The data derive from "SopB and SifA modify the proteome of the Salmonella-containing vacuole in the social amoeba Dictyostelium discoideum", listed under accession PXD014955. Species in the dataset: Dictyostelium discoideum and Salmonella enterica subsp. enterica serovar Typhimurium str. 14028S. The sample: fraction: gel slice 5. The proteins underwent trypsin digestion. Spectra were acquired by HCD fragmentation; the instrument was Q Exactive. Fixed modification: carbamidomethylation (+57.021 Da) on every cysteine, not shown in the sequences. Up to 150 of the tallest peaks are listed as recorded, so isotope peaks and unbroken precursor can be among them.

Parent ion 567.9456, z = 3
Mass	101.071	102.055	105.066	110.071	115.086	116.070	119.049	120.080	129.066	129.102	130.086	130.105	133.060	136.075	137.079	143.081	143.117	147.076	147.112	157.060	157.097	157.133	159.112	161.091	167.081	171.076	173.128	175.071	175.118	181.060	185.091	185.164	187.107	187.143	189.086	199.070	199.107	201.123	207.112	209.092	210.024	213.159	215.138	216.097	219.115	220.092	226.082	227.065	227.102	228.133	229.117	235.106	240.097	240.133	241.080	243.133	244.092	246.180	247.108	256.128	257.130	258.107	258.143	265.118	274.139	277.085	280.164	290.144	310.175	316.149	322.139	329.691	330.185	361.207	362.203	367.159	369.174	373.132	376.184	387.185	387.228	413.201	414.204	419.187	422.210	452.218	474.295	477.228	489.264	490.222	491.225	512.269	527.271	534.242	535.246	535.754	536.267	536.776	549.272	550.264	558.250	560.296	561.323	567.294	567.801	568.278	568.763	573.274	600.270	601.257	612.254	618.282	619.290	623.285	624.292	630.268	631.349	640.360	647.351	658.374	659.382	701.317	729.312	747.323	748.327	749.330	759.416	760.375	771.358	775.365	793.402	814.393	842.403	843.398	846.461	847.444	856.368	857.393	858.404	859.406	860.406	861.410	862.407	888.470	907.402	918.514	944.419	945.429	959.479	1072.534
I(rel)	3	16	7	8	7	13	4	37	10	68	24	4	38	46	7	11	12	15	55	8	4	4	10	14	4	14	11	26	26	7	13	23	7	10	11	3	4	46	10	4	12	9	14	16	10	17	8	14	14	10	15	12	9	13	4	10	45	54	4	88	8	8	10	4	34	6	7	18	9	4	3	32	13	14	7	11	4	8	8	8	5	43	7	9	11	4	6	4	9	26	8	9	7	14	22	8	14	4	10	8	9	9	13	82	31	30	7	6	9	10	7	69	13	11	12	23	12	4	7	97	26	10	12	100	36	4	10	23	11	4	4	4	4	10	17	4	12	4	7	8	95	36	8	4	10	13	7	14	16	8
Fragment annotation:
y1	147.112
y2	246.180
y3	361.207
y4	474.295
y5	561.323
y6	658.374
y6^2+	329.691
y7	759.416
y8	846.461
y10^2+	536.776
b2	244.092
b3	373.132
b5	630.268
b7	856.368
y1-H2O	129.102
y1-NH3	130.086
y6-H2O	640.360
b2-H2O	226.082
b2-NH3	227.065
b5-H2O	612.254
a2	216.097
internal SID	316.149
internal EKE-H2O	369.174
internal EKE	387.185
internal PSID	413.201
internal PSIDV	512.269
Imm-Q	101.071
Imm-E	102.055
y1-H2O 13C	130.105
internal PSID 13C	414.204
y6 13C	659.382
First choice: DQEKEPESTPSIDVK
Certainty: 99%
Also possible: nothing close
PTMs: none
Chemical formula: C71H116N18O30
Share of listed intensity explained: 27%
Backbone bonds with an ion: 11 of 14
Species: Dictyostelium discoideum